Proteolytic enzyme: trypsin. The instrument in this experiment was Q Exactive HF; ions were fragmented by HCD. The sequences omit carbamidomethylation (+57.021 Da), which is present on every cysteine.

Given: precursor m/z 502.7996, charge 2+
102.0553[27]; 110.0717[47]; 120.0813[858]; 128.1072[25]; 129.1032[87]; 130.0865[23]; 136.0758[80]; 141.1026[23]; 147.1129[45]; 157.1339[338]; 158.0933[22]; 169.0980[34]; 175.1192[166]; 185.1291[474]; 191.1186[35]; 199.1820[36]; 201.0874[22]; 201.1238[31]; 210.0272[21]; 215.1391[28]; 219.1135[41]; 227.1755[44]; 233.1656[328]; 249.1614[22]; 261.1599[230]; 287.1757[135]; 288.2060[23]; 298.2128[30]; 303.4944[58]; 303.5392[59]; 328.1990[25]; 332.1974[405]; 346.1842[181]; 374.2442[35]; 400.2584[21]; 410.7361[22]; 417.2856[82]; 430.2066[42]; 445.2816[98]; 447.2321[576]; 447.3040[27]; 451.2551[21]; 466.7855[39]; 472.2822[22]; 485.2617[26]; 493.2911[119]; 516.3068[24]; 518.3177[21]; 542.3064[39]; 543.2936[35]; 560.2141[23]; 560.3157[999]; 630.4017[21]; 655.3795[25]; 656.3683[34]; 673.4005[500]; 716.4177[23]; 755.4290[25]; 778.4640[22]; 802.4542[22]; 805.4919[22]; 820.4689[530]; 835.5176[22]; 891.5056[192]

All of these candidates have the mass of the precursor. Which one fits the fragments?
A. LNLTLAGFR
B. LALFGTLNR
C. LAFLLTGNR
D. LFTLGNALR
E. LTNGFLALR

C, sequence LAFLLTGNR. Per candidate, the matched b and y ions number 2 for A, 8 for B, 11 for C, 4 for D and 4 for E.

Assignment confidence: 99%
Annotation:
- y1, 175.1192
- y3, 346.1842
- y4, 447.2321
- y5, 560.3157
- y6, 673.4005
- y7, 820.4689
- y7^2+, 410.7361
- y8, 891.5056
- b2, 185.1291
- b3, 332.1974
- b4, 445.2816
- y1-NH3, 158.0933
- y4-NH3, 430.2066
- y5-H2O, 542.3064
- y5-NH3, 543.2936
- y6-NH3, 656.3683
- y6-H2O^2+, 328.1990
- y7-H2O, 802.4542
- a2, 157.1339
- a4, 417.2856
- int. AF-CO, 191.1186
- int. LL-CO, 199.1820
- int. LT, 215.1391
- int. AF, 219.1135
- int. LL, 227.1755
- int. FL-CO, 233.1656
- int. FL, 261.1599
- int. FLL, 374.2442
- imm(F), 120.0813